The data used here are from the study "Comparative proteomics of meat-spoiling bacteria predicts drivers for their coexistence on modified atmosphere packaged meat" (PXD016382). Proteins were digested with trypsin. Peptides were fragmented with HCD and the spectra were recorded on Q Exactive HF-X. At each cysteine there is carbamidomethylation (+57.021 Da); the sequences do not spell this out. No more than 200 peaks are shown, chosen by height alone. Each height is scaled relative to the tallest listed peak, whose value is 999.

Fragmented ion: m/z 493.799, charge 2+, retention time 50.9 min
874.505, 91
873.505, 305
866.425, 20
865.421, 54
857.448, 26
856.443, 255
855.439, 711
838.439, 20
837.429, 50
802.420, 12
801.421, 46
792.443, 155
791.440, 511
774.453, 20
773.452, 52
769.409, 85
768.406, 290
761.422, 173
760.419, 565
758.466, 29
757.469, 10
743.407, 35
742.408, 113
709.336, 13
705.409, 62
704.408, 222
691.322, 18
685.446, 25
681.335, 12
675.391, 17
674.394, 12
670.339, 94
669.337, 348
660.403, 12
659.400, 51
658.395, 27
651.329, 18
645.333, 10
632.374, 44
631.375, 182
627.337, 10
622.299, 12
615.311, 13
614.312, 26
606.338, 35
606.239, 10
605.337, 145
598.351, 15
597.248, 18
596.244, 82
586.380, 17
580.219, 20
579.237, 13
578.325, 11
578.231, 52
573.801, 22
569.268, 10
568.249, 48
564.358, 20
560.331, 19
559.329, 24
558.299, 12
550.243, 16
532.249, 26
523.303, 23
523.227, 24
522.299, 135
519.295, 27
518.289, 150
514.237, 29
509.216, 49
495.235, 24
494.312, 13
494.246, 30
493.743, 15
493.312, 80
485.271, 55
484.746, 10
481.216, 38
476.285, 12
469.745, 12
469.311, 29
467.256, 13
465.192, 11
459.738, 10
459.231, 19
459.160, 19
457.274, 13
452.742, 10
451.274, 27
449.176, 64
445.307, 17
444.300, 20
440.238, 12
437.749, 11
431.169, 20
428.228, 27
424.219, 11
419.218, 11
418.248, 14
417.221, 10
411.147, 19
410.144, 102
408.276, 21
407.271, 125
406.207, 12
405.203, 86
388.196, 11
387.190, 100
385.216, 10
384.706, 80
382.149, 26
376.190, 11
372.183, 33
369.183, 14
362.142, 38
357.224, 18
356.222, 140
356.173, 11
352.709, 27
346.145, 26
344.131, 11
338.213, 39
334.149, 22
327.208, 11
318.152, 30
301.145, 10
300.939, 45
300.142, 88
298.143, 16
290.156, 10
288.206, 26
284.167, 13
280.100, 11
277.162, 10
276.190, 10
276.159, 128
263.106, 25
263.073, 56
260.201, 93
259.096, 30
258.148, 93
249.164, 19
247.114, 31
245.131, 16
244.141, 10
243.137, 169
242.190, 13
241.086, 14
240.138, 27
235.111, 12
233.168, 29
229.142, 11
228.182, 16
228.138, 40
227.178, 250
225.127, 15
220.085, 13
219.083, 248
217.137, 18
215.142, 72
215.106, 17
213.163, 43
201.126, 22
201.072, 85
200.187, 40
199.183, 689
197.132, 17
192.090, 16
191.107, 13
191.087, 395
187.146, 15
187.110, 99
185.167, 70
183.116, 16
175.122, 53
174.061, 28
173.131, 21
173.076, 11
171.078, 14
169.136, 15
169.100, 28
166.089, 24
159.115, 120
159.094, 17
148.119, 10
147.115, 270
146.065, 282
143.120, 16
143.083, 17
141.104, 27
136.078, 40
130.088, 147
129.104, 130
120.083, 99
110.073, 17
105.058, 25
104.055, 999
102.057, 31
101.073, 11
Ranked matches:
* IIELLEEK (75%)
* ILELLEEK (25%)
Leucine and isoleucine cannot be told apart here.
Fragment matches, taking the likeliest candidate: 147.115 is y1+ +K, 276.159 is y2+ +E, 405.203 is y3+ +E, 518.289 is y4+ +L, 631.375 is y5+ +L, 760.419 is y6+ +E, 873.505 is y7+ +I, 227.178 is b2+ +II, 356.222 is b3+ +E, 469.311 is b4+ +L, 129.104 is y1-H2O+, 130.088 is y1-NH3+, 258.148 is y2-H2O+, 387.190 is y3-H2O+, 742.408 is y6-H2O+, 338.213 is b3-H2O+, 199.183 is a2+, 372.183 is int(LEE), 102.057 is Imm-E, 148.119 is y1+ isotope, 200.187 is a2+ isotope, 228.182 is b2+ isotope, 277.162 is y2+ isotope, 357.224 is b3+ isotope, 388.196 is y3-H2O+ isotope, 406.207 is y3+ isotope, 519.295 is y4+ isotope, 632.374 is y5+ isotope, 743.407 is y6-H2O+ isotope, 761.422 is y6+ isotope, 874.505 is y7+ isotope
Looks chimeric with: MSVM[Oxidation]DFIK (2+), giving 219.083 is b2+, 260.201 is y2+, 318.152 is b3+, 407.271 is y3+, 465.192 is b4+, 522.299 is y4+, 580.219 is b5+, 669.337 is y5+, 768.406 is y6+, 855.439 is y7+